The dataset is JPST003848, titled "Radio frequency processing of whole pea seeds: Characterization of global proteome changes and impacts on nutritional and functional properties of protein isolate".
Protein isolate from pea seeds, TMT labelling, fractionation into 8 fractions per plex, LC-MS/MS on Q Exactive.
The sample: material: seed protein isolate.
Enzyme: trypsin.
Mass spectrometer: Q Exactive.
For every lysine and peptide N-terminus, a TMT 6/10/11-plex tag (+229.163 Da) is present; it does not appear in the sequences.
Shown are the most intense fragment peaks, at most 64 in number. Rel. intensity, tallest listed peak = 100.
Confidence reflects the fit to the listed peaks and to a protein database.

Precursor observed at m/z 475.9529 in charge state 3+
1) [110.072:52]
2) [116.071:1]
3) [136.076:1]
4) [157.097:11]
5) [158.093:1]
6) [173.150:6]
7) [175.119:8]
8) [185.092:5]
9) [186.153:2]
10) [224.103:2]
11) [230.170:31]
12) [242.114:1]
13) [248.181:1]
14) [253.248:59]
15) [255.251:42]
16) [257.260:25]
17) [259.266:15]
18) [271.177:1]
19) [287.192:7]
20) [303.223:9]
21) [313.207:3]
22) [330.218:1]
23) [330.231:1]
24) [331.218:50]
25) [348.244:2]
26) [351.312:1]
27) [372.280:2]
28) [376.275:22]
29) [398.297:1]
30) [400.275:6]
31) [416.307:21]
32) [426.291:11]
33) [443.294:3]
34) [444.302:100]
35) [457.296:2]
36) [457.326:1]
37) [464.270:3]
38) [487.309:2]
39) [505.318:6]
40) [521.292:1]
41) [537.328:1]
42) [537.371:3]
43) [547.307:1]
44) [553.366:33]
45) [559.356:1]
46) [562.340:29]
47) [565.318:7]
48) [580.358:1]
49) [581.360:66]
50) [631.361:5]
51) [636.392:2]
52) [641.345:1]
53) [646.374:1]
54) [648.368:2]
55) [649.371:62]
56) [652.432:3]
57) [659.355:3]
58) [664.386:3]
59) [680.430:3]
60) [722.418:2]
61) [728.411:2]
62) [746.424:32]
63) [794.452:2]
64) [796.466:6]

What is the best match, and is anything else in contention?
1. TIHVPSGEK	very strong

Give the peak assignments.
- y1+, 376.275
- y2+, 505.318
- y3+, 562.340
- y4+, 649.371
- y5+, 746.424
- b1+, 331.218
- b2+, 444.302
- b3+, 581.360
- b4+, 680.430
- y2-H2O+, 487.309
- y4-H2O+, 631.361
- y5-H2O+, 728.411
- b2-H2O+, 426.291
- a1+, 303.223
- a2+, 416.307
- a3+, 553.366
- a4+, 652.432
- PS-CO internal, 157.097
- PS internal, 185.092
- PSG-H2O internal, 224.103
- PSG internal, 242.114
- immonium H, 110.072
- tag ion, 230.170

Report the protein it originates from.
Aconitate hydratase (KIW84_024425, A0A9D4YK54, Pisum sativum), residues 747 to 755.